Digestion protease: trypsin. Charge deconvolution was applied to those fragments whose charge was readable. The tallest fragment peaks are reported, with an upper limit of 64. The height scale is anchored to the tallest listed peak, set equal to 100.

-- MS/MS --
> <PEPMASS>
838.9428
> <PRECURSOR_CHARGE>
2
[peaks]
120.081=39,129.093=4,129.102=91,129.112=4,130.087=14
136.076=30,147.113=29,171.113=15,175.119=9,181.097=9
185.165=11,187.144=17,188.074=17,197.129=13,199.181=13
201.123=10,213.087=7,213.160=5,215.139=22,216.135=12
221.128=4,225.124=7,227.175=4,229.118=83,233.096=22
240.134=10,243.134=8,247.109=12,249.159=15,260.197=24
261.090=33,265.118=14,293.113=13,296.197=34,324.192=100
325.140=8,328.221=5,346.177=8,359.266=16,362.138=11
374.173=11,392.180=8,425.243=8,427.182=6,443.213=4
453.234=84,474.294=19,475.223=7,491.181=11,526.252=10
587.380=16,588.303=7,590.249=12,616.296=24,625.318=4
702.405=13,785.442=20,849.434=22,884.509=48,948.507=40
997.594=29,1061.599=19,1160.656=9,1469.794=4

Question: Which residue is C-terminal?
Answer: It is lysine (K).

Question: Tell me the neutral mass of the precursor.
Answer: Applying (m/z − 1.00728) × 2 yields 1675.871 Da.

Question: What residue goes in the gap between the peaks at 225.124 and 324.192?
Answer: The observed gap, 99.068, agrees with the residue mass of valine (V), 99.068.

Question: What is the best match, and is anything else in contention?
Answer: [-17.0265]-QLVEYIVM[+15.9949]DIDVLK
ID confidence: 0.99
Other candidates: -

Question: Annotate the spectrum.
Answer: 147.11 [y_1 +K] | 260.20 [y_2 +L] | 359.27 [y_3 +V] | 474.29 [y_4 +D] | 587.38 [y_5 +I] | 702.41 [y_6 +D] | 849.43 [y_7 +M[+15.9949]] | 948.51 [y_8 +V] | 1061.60 [y_9 +I] | 225.12 [b_2 +[-17.0265]-QL] | 324.19 [b_3 +V] | 453.23 [b_4 +E] | 616.30 [b_5 +Y] | 129.10 [y_1-H2O] | 130.09 [y_1-NH3] | 785.44 [y_7-CH4SO] | 884.51 [y_8-CH4SO] | 997.59 [y_9-CH4SO] | 1160.66 [y_10-CH4SO] | 197.13 [a_2] | 296.20 [a_3] | 588.30 [a_5] | 185.17 [int. LV-CO] | 201.12 [int. VE-CO] | 213.16 [int. LV] | 229.12 [int. VE] | 247.11 [int. VM[+15.9949]] | 265.12 [int. EY-CO] | 293.11 [int. EY] | 362.14 [int. VM[+15.9949]D] | 374.17 [int. VEY-H2O] | 392.18 [int. VEY] | 443.21 [int. DIDV] | 475.22 [int. IVM[+15.9949]D] | 491.18 [int. M[+15.9949]DID] | 136.08 [imm Y]

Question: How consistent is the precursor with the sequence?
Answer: The deviation from the calculated m/z of 838.9444 is -1.9 ppm.

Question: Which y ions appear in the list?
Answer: y1, y2, y3, y4, y5, y6, y7, y8 and y9.

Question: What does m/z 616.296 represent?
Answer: The ion at m/z 616.296 is b_5, corresponding to the first 5 residues (QLVEY), charge 1+.

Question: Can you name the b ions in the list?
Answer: b2, b3, b4 and b5.